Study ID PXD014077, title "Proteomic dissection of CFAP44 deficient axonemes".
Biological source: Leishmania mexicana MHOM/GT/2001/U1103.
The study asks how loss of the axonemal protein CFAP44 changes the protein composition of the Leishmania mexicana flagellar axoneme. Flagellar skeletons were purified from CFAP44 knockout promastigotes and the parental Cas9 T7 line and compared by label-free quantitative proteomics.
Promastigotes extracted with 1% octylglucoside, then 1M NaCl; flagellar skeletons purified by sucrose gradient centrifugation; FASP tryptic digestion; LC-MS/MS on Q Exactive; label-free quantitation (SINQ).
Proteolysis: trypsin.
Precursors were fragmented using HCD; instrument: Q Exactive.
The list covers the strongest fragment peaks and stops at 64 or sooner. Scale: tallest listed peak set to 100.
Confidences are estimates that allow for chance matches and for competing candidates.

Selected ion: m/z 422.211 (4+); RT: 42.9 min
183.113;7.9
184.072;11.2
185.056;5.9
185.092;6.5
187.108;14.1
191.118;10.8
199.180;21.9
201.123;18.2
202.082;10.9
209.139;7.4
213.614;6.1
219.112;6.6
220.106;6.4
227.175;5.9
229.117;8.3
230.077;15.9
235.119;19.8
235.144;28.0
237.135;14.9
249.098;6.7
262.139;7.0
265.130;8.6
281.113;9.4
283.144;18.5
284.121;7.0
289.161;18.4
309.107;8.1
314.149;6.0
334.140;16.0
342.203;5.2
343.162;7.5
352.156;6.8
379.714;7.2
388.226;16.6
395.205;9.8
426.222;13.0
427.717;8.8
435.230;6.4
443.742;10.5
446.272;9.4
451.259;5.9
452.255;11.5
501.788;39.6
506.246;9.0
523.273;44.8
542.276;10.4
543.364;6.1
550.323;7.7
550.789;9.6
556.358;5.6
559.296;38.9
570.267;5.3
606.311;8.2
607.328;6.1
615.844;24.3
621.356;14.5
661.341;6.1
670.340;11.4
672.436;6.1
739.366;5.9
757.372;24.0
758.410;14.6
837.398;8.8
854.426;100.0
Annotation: 854.426 [y8]; 523.273 [y5]; 235.144 [a2]; 757.372 [y7]; 289.161 [y3]; 334.140 [internal FAD]; 426.222 [y4]; 670.340 [y6]; 506.246 [y5-17]; 427.717 [y8(2+)]; 837.398 [y8-17]; 262.139 [y5(2+)]; 213.614 [y4(2+)]; 739.366 [y7-18]
Peptide call: VYFADVHPSFPHGGR (90%)
Calculated mass: 1684.8110 Da
Intensity explained: 35%
Species: Leishmania mexicana
Neutral mass: 1684.815 Da
Residues whose order the peaks leave open: V1-H7, G13-R15